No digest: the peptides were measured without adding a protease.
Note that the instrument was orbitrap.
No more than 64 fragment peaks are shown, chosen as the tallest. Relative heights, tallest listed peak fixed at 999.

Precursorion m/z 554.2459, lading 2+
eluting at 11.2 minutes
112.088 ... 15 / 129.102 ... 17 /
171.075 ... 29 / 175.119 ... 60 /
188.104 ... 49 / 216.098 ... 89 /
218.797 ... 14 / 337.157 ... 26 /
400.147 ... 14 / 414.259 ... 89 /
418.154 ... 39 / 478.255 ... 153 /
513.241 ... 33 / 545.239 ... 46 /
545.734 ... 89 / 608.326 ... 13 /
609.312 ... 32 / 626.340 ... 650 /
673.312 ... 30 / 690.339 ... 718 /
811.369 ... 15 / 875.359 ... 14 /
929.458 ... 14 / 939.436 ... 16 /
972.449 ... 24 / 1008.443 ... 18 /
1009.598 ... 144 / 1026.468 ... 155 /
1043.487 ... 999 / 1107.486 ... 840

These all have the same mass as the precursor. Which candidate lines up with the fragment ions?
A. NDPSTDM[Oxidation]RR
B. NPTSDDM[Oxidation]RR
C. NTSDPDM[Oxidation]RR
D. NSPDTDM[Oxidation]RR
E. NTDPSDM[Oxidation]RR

Answer: C
b and y ions matched to peaks: 2 for A, 2 for B, 5 for C, 2 for D and 3 for E.

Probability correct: 95%
Identified fragments:
immonium R-NH3: 112.09
y1: 175.12
a2: 188.10
b2: 216.10
y5-NH3++: 337.16
b4-H2O: 400.15
y3-CH4SO: 414.26
b4: 418.15
y3: 478.26
precursor-H2O++: 545.24
precursor-NH3++: 545.73
y5-CH4SO: 626.34
y5-NH3: 673.31
y5: 690.34
y7-NH3: 875.36
precursor: 1107.49